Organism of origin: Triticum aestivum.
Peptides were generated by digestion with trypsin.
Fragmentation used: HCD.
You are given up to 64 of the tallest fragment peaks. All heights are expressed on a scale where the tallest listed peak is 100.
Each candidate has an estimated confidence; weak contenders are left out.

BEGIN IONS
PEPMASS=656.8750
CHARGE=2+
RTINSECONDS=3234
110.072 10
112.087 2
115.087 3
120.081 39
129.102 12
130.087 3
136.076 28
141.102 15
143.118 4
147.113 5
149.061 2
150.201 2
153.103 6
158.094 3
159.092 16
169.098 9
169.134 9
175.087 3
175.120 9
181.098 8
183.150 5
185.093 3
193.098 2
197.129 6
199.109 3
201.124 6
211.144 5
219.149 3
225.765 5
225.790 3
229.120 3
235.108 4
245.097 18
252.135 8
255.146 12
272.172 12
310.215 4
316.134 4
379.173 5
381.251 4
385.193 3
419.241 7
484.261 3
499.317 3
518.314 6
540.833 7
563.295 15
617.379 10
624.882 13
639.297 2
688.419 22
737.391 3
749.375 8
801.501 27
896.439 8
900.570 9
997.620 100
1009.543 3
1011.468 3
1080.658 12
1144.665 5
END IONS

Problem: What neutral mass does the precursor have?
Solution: Mass (neutral) 1311.735 Da, computed as (m/z − 1.00728) × 2.

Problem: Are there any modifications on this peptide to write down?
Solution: Affirmative: oxidation on M3.

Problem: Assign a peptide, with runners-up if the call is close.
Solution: APM(+15.99)PVLAVVFPR [99%]

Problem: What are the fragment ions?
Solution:
| m/z | ion |
|---|---|
| 997.620 | y9 |
| 120.081 | imm. F |
| 801.501 | y7 |
| 688.419 | y6 |
| 245.097 | PM(+15.99) internal |
| 141.102 | a2 |
| 624.882 | parent-64(2+) |
| 272.172 | y2 |
| 255.146 | y2-17 |
| 1080.658 | y10-64 |
| 617.379 | y5 |
| 175.120 | y1 |
| 169.098 | b2 |
| 169.134 | PV-28 internal |
| 900.570 | y8 |
| 252.135 | b3-64 |
| 419.241 | y3 |
| 197.129 | PV internal |
| 518.314 | y4 |
| 1144.665 | y10 |
| 310.215 | PVL internal |
| 381.251 | PVLA internal |
| 316.134 | b3 |
| 499.317 | y9(2+) |
| 158.094 | y1-17 |
| 112.087 | imm. R-17 |